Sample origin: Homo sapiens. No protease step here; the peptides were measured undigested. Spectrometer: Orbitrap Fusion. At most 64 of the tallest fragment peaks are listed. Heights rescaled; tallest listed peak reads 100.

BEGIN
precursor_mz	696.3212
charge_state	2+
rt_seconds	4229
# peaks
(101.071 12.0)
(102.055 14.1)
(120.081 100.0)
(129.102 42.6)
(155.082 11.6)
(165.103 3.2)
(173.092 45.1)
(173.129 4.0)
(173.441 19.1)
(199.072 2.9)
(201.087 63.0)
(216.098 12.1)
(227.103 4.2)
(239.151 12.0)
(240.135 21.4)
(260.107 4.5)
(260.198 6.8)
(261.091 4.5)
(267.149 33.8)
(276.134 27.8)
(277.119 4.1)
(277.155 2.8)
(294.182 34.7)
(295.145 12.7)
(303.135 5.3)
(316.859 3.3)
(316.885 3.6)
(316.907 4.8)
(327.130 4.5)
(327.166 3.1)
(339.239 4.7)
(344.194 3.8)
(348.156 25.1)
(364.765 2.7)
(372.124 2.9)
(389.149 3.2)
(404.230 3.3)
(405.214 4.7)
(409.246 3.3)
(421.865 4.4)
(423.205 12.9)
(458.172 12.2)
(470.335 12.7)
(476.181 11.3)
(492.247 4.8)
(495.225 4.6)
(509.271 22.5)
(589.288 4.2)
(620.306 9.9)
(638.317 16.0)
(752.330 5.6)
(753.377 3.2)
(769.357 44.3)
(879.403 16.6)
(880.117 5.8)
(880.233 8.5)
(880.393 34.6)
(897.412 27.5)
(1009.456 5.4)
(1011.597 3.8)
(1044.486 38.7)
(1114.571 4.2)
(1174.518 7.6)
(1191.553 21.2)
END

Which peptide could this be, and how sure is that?
AEFFQMESQKF, probability 0.99

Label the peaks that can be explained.
imm. F 120.081, b2 201.087, a2 173.092, y6 769.357, y8 1044.486, y2 294.182, y7-NH3 880.393, FF-CO internal 267.149, FQ internal 276.134, y7 897.412, b3 348.156, y4 509.271, y9 1191.553, y7-H2O 879.403, y5 638.317, imm. E 102.055, FFQ internal 423.205, FF internal 295.145, SQ internal 216.098, imm. Q 101.071, QMES internal 476.181, y5-H2O 620.306, y9-NH3 1174.518, y6-NH3 752.330, y4-NH3 492.247, y3-NH3 405.214, b4 495.225, QM internal 260.107, ME internal 261.091, EF internal 277.119, SQK internal 344.194, y3-H2O 404.230, QME internal 389.149, y2-NH3 277.155